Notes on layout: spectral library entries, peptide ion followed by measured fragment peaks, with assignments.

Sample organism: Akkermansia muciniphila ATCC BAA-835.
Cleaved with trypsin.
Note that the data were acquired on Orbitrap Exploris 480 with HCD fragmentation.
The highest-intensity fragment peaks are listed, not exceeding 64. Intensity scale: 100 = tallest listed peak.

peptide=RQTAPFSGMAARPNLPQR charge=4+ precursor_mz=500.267
649.343 / 100% (y12(2+))
457.252 / 91% (b4)
605.827 / 69% (y11(2+))
511.796 / 60% (y9(2+))
416.201 / 39%
577.316 / 28% (y10(2+))
722.877 / 28% (y13(2+))
831.395 / 23%
604.791 / 22%
604.290 / 22%
701.373 / 21% (b6)
476.278 / 17% (y8(2+))
724.411 / 16% (y6)
386.215 / 16% (b3)
102.055 / 14%
429.258 / 14% (a4)
771.406 / 13% (y14(2+))
175.119 / 12% (y1)
104.053 / 12% (imm(M))
845.429 / 12% (b8)
732.832 / 12%
673.379 / 11% (a6)
229.130 / 11% (b4(2+))
677.307 / 10%
217.133 / 10% (int. PF-CO)
277.656 / 10% (b5(2+))
713.870 / 9% (y13-H2O(2+))
676.298 / 9%
169.097 / 9% (int. AP)
420.221 / 8%
157.133 / 8%
661.335 / 8%
129.102 / 8%
141.102 / 8% (int. AP-CO)
496.013 / 8% (parent-NH3(4+))
400.228 / 7% (y3)
640.337 / 7% (y12-H2O(2+))
603.791 / 7%
762.398 / 7% (y14-H2O(2+))
547.259 / 7%
508.603 / 7%
788.405 / 6% (b7)
220.124 / 6% (b4-H2O(2+))
734.338 / 6%
495.765 / 6% (parent-H2O(4+))
816.413 / 6%
120.081 / 6% (imm(F))
418.222 / 6%
383.204 / 6% (y3-NH3)
413.225 / 6%
660.831 / 5%
732.328 / 5%
368.205 / 5% (b3-H2O)
184.606 / 5% (b3-H2O(2+))
215.134 / 5%
113.071 / 5%
259.091 / 4%
491.769 / 4%
451.719 / 4%
566.637 / 4%
668.310 / 4%
185.127 / 4%
245.128 / 4% (int. PF)
725.849 / 4%
Confidence in the match: very high

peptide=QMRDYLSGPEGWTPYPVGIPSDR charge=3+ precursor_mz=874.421
1101.327 / 100%
1100.577 / 76% (y10)
826.498 / 63%
850.763 / 61%
840.457 / 55% (y8)
1069.630 / 39%
851.012 / 37%
826.249 / 37%
1068.982 / 33%
474.230 / 33% (y4)
129.102 / 31%
850.513 / 29%
959.568 / 27%
1133.678 / 25%
126.055 / 24%
1067.619 / 23%
480.289 / 23%
1189.640 / 22%
420.732 / 22% (y8(2+))
585.357 / 21%
159.092 / 21% (imm(W))
130.065 / 21%
1067.143 / 20%
1169.705 / 20%
1036.532 / 19%
169.133 / 18%
644.337 / 18% (y6)
217.137 / 18%
1068.594 / 17%
1040.072 / 16%
1234.553 / 16% (b11)
1201.616 / 15% (y11)
837.115 / 14%
195.113 / 14%
635.350 / 13%
951.434 / 13% (b8)
570.377 / 13%
233.128 / 12%
175.118 / 12% (y1)
711.756 / 12%
1075.096 / 12%
807.379 / 12% (b6)
744.442 / 12%
431.196 / 11%
1164.670 / 11%
471.338 / 11%
1156.626 / 10%
1003.528 / 10% (y9)
1521.684 / 10% (b13)
894.412 / 10% (b7)
793.435 / 10%
822.461 / 10%
1115.663 / 10%
1102.610 / 10%
375.224 / 9%
1155.609 / 9%
743.415 / 9% (y7)
167.118 / 9%
690.352 / 9%
1018.533 / 9%
1177.535 / 9% (b10)
1170.723 / 9%
262.141 / 8%
761.342 / 8% (b13(2+))
Confidence in the match: very high